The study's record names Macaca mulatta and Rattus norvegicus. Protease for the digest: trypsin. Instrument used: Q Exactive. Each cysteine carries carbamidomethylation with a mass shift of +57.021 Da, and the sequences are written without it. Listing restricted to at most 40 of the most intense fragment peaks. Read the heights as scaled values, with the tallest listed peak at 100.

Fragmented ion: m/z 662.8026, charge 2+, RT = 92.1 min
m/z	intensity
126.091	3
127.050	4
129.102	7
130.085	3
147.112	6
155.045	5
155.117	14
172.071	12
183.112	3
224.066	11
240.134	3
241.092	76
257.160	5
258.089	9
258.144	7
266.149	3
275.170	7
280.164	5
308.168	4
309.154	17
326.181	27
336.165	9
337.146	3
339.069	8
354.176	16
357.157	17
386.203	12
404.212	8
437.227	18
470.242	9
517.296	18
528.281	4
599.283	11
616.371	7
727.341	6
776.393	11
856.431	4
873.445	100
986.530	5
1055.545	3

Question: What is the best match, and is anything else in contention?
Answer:
- GNS(ph)LPCVLEQK, probability 99%

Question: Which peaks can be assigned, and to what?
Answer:
- y7, 873.445
- b3-H3PO4, 241.092
- y4, 517.296
- y7^2, 437.227
- internal-PCV, 357.157
- b4-H3PO4, 354.176
- b2, 172.071
- y3-H2O, 386.203
- internal-PCVLE, 599.283
- y6, 776.393
- internal-PC, 258.089
- internal-LPCV, 470.242
- b3, 339.069
- y3, 404.212
- y1-H2O, 129.102
- y2-NH3, 258.144
- y2, 275.170
- internal-PCVLEQ, 727.341
- y1, 147.112
- y2-H2O, 257.160
- b2-NH3, 155.045
- y8, 986.530
- y9-H3PO4^2, 528.281
- y1-NH3, 130.085
- y9-H3PO4, 1055.545

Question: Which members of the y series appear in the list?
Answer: y1, y2, y3, y4, y6, y7 and y8.

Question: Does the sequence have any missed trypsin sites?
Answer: No missed sites.

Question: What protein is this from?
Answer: Dematin (DMTN, I0FPW9, Macaca mulatta), residues 331 to 341 (shared; other genes: 1).

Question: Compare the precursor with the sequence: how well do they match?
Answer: A theoretical m/z of 662.8020 puts the error at +0.9 ppm.